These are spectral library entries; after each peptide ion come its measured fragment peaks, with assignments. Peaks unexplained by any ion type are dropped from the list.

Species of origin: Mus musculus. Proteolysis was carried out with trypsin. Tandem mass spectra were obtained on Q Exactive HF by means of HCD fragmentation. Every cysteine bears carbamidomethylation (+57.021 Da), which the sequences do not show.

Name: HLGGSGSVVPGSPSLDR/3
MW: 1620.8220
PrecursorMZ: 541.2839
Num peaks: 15
110.072 42 immonium H
175.119 55 y1
223.156 25 a2
242.114 18 int. PGS
251.151 39 b2
446.236 16 b10 2+
578.269 35 b7-H2O
587.316 42 y5
596.280 34 b7
667.354 26 a8
674.348 16 y6
677.338 34 b8-H2O
695.348 36 b8
731.369 43 y7
828.423 100 y8
ID confidence: secure, 99%

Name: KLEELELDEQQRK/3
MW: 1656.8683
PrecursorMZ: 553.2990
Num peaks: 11
129.103 100 y1-H2O
130.087 26 y1-NH3
147.113 29 y1
431.273 15 y3
559.332 24 y4
613.356 10 b5
688.374 29 y5
742.399 12 b6
803.402 41 y6
916.486 25 y7
1045.528 14 y8
ID confidence: secure, 99%